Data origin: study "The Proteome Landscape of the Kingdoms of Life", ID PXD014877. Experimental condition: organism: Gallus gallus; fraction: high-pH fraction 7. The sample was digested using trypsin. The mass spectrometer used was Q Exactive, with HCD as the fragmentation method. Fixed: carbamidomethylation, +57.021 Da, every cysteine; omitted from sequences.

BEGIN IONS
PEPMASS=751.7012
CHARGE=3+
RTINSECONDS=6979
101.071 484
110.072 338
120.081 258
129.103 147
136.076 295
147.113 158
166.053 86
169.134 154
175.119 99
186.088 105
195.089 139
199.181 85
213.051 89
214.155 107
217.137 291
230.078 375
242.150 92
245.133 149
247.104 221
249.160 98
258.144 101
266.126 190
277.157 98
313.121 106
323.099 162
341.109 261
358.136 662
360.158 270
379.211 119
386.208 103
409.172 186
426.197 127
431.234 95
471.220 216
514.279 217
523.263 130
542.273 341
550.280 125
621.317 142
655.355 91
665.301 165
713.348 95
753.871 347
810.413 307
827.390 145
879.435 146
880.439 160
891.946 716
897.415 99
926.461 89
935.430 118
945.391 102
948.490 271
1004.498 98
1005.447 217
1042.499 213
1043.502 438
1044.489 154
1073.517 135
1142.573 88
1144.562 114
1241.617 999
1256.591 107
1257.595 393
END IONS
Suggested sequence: DNQIYIAGHPAFVNYSTSQK
Confidence: high
Modified residues: none | Calculated monoisotopic mass: 2252.0862 Da | Backbone bonds with an ion: 12 of 19 | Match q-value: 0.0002
Marked peaks: 1241.62 is y11; 891.95 is y16^2; 358.14 is b3; 101.07 is Q immonium; 230.08 is b2; 753.87 is y14^2; 110.07 is H immonium; 810.41 is y15^2; 136.08 is Y immonium; 948.49 is y17^2; 341.11 is b3-17; 120.08 is F immonium; 471.22 is b4; 266.13 is internal-AGH; 147.11 is y1; 129.10 is y1-18; 827.39 is y7; 621.32 is y11^2; 195.09 is internal-GH; 550.28 is y5; 379.21 is internal-IAGH; 1144.56 is y10; 214.16 is internal-QI-28; 258.14 is y2-17; 249.16 is internal-IY-28; 277.16 is internal-IY; 713.35 is y6; 242.15 is internal-QI; 213.05 is b2-17; 926.46 is y8